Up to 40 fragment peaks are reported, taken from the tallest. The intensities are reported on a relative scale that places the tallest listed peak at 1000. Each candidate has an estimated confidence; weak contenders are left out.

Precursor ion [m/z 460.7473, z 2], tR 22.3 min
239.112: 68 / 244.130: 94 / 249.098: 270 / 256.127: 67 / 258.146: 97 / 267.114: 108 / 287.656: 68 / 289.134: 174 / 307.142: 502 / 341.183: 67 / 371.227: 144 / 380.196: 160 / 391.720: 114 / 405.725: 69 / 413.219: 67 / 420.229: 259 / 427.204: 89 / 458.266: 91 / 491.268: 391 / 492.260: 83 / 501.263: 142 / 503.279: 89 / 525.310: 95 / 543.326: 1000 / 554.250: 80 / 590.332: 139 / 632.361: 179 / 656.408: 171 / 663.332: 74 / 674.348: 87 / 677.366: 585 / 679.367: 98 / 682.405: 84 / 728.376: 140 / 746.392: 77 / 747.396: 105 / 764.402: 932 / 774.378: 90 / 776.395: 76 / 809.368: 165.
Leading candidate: [+57.0215]-VSSVALC[+57.0215]K
Match confidence: good
Modified residues: carbamidomethylation on the N-terminus and carbamidomethylation on C7
Calculated mass: 919.4797 Da
Error: +0.4 ppm
Share of listed intensity explained: 49%
Bonds covered: 7 of 7
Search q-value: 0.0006
Protein match: Importin-9 (IPO9, Q96P70)
Measured neutral mass: 919.480 Da
Order not shown by the fragments: none
Peak assignments:
244.130 → b_2
258.146 → int SVA
289.134 → y_2-H2O
307.142 → y_2
371.227 → int SVAL
420.229 → y_3
491.268 → y_4
501.263 → b_5
590.332 → y_5
677.366 → y_6
746.392 → y_7-H2O
764.402 → y_7
774.378 → b_7

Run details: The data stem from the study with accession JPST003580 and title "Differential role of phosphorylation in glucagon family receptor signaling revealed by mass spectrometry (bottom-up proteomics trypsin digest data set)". The sample derives from Homo sapiens. Experimental condition: strain: FreeStyle 293-F; material: cells; treatment: vehicle (DMSO); time: 10 min. Enzymatic digestion was performed using trypsin.